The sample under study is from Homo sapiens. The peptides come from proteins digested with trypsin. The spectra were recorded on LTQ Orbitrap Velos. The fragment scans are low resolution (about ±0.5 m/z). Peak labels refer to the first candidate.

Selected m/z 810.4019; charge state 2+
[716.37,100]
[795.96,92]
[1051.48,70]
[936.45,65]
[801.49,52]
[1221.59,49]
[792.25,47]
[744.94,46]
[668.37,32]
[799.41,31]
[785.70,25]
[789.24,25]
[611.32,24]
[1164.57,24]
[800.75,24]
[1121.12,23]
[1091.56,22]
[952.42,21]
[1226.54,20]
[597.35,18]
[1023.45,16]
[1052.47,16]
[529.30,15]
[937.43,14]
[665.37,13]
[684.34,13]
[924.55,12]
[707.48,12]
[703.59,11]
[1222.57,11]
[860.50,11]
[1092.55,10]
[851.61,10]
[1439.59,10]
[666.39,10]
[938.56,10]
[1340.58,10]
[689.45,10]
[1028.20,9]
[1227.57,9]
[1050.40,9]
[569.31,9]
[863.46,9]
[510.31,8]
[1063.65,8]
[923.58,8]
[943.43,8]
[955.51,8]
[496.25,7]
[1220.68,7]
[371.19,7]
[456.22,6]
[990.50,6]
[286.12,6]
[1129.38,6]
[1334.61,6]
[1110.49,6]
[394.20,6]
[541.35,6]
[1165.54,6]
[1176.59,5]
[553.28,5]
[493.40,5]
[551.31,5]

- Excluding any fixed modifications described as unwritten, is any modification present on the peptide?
  Yes, namely a heavy SILAC label on R15.

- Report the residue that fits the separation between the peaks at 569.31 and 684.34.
  Peak-to-peak difference 115.03; matches aspartate (D), residue mass 115.03.

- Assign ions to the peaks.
  y13²⁺	716.37
y9	1051.48
y8	936.45
precursor-H2O²⁺	801.49
y11	1221.59
y14²⁺	744.94
y6	668.37
y7	799.41
y11²⁺	611.32
y10	1164.57
b9	952.42
y5	597.35
b10	1023.45
y9 13C	1052.47
y8 13C	937.43
b7	684.34
y13-H2O²⁺	707.48
y11 13C	1222.57
b14	1439.59
b6	569.31
y4	510.31
a4	371.19
b5	456.22
b3	286.12
y12	1334.61
b11	1110.49
a6	541.35
y10 13C	1165.54
y4-NH3	493.40
b6-H2O	551.31

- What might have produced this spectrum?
  MGPLGLDHMASSIER[+6.0201]
Confidence in the match: very strong
Lower-ranked matches: n/a

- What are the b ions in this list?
  b3, b5, b6, b7, b9, b10, b11 and b14.

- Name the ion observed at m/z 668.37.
  The ion at m/z 668.37 is y6, corresponding to the last 6 residues (ASSIER), charge 1+.

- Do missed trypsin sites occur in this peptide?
  Missed cleavages: none.

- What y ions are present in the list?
  y4, y5, y6, y7, y8, y9, y10, y11, y12, y13 and y14.